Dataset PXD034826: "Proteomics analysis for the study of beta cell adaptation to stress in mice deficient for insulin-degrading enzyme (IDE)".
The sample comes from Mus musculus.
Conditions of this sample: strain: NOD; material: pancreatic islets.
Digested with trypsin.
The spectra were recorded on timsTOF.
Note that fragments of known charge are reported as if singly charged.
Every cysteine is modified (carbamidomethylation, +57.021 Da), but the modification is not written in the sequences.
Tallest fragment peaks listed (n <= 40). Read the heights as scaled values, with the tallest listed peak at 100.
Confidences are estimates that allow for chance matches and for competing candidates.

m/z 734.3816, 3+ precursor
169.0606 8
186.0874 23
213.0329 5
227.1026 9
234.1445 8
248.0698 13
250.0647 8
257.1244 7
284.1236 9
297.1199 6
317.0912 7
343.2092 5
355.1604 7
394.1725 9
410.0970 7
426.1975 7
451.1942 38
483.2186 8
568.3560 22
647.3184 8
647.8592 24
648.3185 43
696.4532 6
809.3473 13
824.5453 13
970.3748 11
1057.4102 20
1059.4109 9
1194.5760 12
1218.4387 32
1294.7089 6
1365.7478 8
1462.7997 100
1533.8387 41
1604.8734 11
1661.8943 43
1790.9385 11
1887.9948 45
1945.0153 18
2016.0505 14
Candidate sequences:
1) GQAGPEGAAPAPEEDKKPKPAR, probability 0.99
Modifications: none
Backbone bonds with an ion: 14 of 21
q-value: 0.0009
Organism: Mus musculus
Neutral mass: 2200.123 Da
Residues whose order the peaks leave open: G1-Q2, P12-D15, P18-K19, P20-R22
Peaks accounted for: 169.0606 (b2-NH3); 186.0874 (b2); 227.1026 (internal-PE); 257.1244 (b3); 284.1236 (internal-GPE); 297.1199 (b4-NH3); 343.2092 (y3); 355.1604 (internal-AGPE); 394.1725 (b5-NH3); 426.1975 (internal-PEGAA); 568.3560 (y5); 647.8592 (y11²⁺); 696.4532 (y6); 824.5453 (y7); 1294.7089 (y11); 1365.7478 (y12); 1462.7997 (y13); 1533.8387 (y14); 1604.8734 (y15); 1661.8943 (y16); 1790.9385 (y17); 1887.9948 (y18); 1945.0153 (y19); 2016.0505 (y20)